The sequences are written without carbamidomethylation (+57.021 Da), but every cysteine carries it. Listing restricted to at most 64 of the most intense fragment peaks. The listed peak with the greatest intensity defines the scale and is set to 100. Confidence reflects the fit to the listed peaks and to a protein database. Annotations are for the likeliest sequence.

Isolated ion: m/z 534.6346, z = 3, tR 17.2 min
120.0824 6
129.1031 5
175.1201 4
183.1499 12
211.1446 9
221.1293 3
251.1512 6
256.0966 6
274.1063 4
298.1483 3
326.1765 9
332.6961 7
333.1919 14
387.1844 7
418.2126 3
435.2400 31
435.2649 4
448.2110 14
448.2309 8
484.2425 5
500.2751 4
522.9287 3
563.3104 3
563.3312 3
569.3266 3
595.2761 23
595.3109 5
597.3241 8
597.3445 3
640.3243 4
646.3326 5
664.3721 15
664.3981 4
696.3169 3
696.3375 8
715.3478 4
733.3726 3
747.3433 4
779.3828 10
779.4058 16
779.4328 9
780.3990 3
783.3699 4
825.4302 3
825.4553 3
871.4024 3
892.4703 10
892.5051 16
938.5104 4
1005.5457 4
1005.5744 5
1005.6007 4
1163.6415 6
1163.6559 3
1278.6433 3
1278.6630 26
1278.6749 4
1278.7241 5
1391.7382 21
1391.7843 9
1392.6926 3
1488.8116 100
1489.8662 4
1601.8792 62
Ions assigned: 175.1201 (y1 +R), 435.2400 (y3 +PY), 563.3312 (y4 +K), 664.3721 (y5 +T), 332.6961 (y5^2), 779.4058 (y6 +D), 892.5051 (y7 +L), 1005.5744 (y8 +L), 1163.6415 (y10 +SA), 1278.6630 (y11 +D), 1391.7382 (y12 +I), 1488.8116 (y13 +P), 211.1446 (b2 +IP), 597.3241 (b6), 938.5104 (b9 +LLD), 418.2126 (y3-17), 183.1499 (a2), 569.3266 (a6), 274.1063 (internal-DSA), 484.2425 (internal-PIDSA)
Candidate sequences:
#1 IPIDSALLDTKPYR, 0.99
PTMs: none; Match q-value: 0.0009; From protein: Endothelin-converting enzyme-like 1 (C7M84_013092, A0A423SWV0); Species: Penaeus vannamei; Observed mass: 1600.882 Da

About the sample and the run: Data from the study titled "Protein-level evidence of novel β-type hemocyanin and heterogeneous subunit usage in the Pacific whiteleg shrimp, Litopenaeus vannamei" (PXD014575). Sample: Penaeus vannamei. Sample details: material: hemolymph. Proteolytic enzyme: trypsin. Instrument for these spectra: TripleTOF 5600.